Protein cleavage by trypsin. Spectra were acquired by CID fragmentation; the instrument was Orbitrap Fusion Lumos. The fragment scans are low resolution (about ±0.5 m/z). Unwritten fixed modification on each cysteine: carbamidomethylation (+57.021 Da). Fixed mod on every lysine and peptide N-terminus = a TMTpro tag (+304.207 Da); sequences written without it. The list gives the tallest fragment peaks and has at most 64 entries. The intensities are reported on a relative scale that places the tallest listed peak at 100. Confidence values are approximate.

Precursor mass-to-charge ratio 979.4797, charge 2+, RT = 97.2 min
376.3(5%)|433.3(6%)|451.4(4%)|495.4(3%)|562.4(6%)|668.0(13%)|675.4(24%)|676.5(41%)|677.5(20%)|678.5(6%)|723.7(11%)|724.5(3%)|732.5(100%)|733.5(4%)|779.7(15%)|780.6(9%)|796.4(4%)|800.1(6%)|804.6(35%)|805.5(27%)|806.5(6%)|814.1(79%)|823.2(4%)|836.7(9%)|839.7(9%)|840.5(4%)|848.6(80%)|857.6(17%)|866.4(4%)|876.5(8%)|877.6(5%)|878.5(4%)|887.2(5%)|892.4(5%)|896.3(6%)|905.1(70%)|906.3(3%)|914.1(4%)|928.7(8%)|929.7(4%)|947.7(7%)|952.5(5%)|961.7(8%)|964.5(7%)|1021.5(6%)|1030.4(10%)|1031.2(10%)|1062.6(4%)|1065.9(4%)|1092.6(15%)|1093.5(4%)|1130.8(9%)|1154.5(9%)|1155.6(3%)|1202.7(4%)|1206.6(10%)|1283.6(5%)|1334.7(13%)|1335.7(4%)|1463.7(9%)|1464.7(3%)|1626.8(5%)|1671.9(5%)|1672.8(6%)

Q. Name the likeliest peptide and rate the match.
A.
1) QEIECQNQEYSLL - 0.99

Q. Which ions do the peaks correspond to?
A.
495.4 → y4
866.4 → y7
1154.5 → y9
1283.6 → y10
433.3 → b1
562.4 → b2
675.4 → b3
804.6 → b4
964.5 → b5
1092.6 → b6
1206.6 → b7
1334.7 → b8
1463.7 → b9
1626.8 → b10
1093.5 → b6 13C
1155.6 → y9 13C
1335.7 → b8 13C
1464.7 → b9 13C